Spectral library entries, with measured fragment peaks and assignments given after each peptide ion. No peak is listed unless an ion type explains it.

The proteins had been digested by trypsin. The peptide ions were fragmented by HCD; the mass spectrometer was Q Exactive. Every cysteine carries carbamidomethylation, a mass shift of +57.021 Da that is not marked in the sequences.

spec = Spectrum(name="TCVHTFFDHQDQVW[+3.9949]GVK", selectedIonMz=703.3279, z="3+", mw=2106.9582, ions=[(101.07, 18, "Imm-Q"), (110.07, 100, "Imm-H"), (120.08, 35, "Imm-F"), (129.10, 50, "y1-18"), (130.09, 33, "y1-17"), (147.11, 64, "y1"), (262.09, 64, "b2"), (303.20, 16, "y3"), (550.77, 16, "y9^2+"), (599.26, 13, "b5"), (697.32, 31, "precursor-18^3+"), (755.36, 12, "y12^2+"), (758.81, 19, "b12^2+"), (759.32, 22, "b12^2+ 13C"), (797.38, 15, "y13-17^2+"), (805.88, 24, "y13^2+"), (806.39, 26, "y13^2+ 13C"), (808.36, 13, "b13^2+"), (817.42, 17, "y7-18"), (835.43, 26, "y7"), (865.40, 20, "y14-18^2+"), (865.91, 26, "y14-17^2+"), (874.41, 44, "y14^2+"), (915.44, 16, "y15-17^2+"), (923.94, 21, "y15^2+"), (963.49, 24, "y8"), (1008.43, 20, "b8")])
Confidence: 90%